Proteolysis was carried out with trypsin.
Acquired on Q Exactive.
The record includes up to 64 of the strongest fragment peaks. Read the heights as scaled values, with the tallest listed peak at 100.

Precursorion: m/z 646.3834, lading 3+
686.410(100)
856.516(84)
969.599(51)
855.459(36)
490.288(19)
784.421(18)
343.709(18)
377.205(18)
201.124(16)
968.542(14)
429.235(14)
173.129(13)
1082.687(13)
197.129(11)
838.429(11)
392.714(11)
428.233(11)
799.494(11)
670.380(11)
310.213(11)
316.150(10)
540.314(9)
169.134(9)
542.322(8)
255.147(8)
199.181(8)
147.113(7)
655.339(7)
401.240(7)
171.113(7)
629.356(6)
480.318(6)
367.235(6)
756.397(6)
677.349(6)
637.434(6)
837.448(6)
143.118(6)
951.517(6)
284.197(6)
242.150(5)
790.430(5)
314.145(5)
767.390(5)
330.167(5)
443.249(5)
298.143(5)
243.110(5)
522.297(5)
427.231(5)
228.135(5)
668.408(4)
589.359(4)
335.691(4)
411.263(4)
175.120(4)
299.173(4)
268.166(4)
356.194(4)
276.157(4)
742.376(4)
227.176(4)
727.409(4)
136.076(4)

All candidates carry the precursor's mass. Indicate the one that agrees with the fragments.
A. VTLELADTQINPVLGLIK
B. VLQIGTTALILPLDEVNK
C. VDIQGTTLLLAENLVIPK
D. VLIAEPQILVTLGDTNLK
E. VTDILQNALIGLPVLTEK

Candidate E. Matched ions (b and y): 4 for A, 1 for B, 1 for C, 1 for D and 19 for E.

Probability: 0.99
Peaks accounted for: [(147.11, "y1+"), (276.16, "y2+"), (377.21, "y3+"), (490.29, "y4+"), (589.36, "y5+"), (686.41, "y6+"), (343.71, "y6++"), (799.49, "y7+"), (856.52, "y8+"), (969.60, "y9+"), (1082.69, "y10+"), (201.12, "b2+"), (316.15, "b3+"), (429.24, "b4+"), (542.32, "b5+"), (670.38, "b6+"), (784.42, "b7+"), (855.46, "b8+"), (968.54, "b9+"), (298.14, "b3-H2O+"), (767.39, "b7-NH3+"), (837.45, "b8-H2O+"), (838.43, "b8-NH3+"), (951.52, "b9-NH3+"), (173.13, "a2+"), (401.24, "a4+"), (143.12, "int(IG-CO)"), (169.13, "int(PV-CO)"), (171.11, "int(IG)"), (197.13, "int(PV)"), (199.18, "int(IL-CO)"), (227.18, "int(IL)"), (242.15, "int(LQ)"), (243.11, "int(QN)"), (268.17, "int(GLP)"), (284.20, "int(LIG)"), (299.17, "int(NAL)"), (310.21, "int(LPV)"), (314.15, "int(QNA)"), (330.17, "int(TDI)"), (356.19, "int(LQN)"), (367.24, "int(GLPV)"), (411.26, "int(PVLT)"), (427.23, "int(LQNA)"), (443.25, "int(TDIL)")]